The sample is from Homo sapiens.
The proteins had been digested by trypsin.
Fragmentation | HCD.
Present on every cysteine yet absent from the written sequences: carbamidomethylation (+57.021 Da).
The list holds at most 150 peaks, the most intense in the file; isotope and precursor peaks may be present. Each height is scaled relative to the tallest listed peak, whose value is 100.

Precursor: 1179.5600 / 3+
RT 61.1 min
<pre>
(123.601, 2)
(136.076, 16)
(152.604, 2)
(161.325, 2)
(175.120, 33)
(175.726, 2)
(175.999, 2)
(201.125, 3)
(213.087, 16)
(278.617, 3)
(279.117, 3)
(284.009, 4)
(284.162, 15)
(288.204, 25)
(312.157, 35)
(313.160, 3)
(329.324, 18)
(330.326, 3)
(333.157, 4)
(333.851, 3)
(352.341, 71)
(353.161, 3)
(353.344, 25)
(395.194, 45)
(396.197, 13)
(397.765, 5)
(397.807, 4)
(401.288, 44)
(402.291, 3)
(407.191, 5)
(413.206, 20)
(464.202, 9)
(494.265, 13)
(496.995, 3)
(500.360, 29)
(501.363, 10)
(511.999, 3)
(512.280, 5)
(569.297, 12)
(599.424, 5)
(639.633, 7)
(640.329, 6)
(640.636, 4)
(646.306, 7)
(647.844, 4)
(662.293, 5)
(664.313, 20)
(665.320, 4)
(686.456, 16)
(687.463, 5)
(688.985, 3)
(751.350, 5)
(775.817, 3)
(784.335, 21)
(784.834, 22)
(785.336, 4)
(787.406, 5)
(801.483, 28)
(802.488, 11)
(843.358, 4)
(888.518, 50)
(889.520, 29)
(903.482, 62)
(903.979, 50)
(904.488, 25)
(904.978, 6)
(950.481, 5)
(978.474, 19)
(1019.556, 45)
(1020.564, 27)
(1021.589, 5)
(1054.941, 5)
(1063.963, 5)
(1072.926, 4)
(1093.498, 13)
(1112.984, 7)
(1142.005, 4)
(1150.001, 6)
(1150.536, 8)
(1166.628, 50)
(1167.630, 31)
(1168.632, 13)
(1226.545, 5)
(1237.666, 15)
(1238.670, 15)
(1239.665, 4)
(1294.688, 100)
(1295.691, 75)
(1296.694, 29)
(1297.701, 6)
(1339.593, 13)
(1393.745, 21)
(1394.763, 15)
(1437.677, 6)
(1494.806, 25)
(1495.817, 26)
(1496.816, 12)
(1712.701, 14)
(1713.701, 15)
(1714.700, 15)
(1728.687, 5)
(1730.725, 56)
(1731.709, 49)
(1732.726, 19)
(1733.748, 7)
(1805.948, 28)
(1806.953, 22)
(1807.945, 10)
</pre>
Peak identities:
175.120 → y1+ +R
288.204 → y2+ +L
401.288 → y3+ +L
500.360 → y4+ +V
599.424 → y5+ +V
686.456 → y6+ +S
801.483 → y7+ +D
888.518 → y8+ +S
1019.556 → y9+ +M
1166.628 → y10+ +F
1237.666 → y11+ +A
1294.688 → y12+ +G
647.844 → y12++
1393.745 → y13+ +V
1494.806 → y14+ +T
1805.948 → y17+ +PDV
903.482 → y17++
279.117 → b2+ +MF
464.202 → b4+ +GQ
664.313 → b6+ +SI
751.350 → b7+ +S
978.474 → b10+ +GGI
1093.498 → b11+ +D
1730.725 → b17+
646.306 → b6-H2O+
1712.701 → b17-H2O+
950.481 → a10+
201.125 → SI internal
213.087 → PD internal
312.157 → PDV internal
333.157 → FGQ internal
413.206 → PDVT internal
569.297 → PDVTVG internal
136.076 → imm(Y)
313.160 → PDV internal M+1
402.291 → y3+ M+1
501.363 → y4+ M+1
665.320 → b6+ M+1
687.463 → y6+ M+1
802.488 → y7+ M+1
889.520 → y8+ M+1
903.979 → y17++ M+1
904.488 → y17++ M+2
1020.564 → y9+ M+1
1167.630 → y10+ M+1
1168.632 → y10+ M+2
1238.670 → y11+ M+1
1239.665 → y11+ M+2
1295.691 → y12+ M+1
1296.694 → y12+ M+2
1297.701 → y12+ M+3
1495.817 → y14+ M+1
1496.816 → y14+ M+2
1713.701 → b17-H2O+ M+1
1714.700 → b17-H2O+ M+2
1806.953 → y17+ M+1
1807.945 → y17+ M+2
Shortlist:
1) MFGQSISGGIDMDGNGYPDVTVGAFMSDSVVLLR as its M+1 isotope | probable, 85%
Elemental formula: C153H239N39O51S3
Theoretical neutral mass: 3534.6469 Da
Backbone bonds with an ion: 21 of 33
Protein: Integrin alpha-9 (ITGA9, Q13797)
Residues: 425-458
Organism: Homo sapiens
Order not shown by the fragments: M1-F2, G3-Q4, S5-I6, G8-I10, M12-Y17, P18-V20